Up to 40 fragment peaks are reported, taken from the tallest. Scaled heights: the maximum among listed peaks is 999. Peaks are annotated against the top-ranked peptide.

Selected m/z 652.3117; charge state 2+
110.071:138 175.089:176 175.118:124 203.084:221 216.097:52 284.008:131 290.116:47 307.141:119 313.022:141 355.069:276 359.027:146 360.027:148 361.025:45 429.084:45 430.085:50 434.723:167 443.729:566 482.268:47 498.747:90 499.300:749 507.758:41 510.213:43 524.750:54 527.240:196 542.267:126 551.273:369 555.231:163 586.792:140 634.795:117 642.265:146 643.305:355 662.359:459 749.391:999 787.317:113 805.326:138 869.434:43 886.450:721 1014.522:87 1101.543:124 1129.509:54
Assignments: 175.118 y1, 499.300 y4, 662.359 y5, 749.391 y6, 886.450 y7, 443.729 y7^2, 507.758 y8^2, 1101.543 y9, 551.273 y9^2, 586.792 y10^2, 203.084 b2, 290.116 b3, 555.231 b5, 642.265 b6, 805.326 b7, 1129.509 b10, 482.268 y4-NH3, 434.723 y7-H2O^2, 498.747 y8-H2O^2, 542.267 y9-H2O^2, 787.317 b7-H2O, 175.089 a2, 527.240 a5, 643.305 precursor-H2O^2, 216.097 int SQ, 110.071 imm(H)
Rank 1: MASQHSYPLNR (99%)
Mass error: -3.9 ppm
Intensity explained: 82%
Bonds covered: 8 of 10
Source protein: Protein chibby homolog 2 (CBY2, Q8NA61)
Position in protein: 84-94
Precursor neutral mass: 1302.609 Da
Residues whose order the peaks leave open: P8-N10

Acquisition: This sample is of Homo sapiens origin. The proteins were cleaved with trypsin. Frag. method: HCD.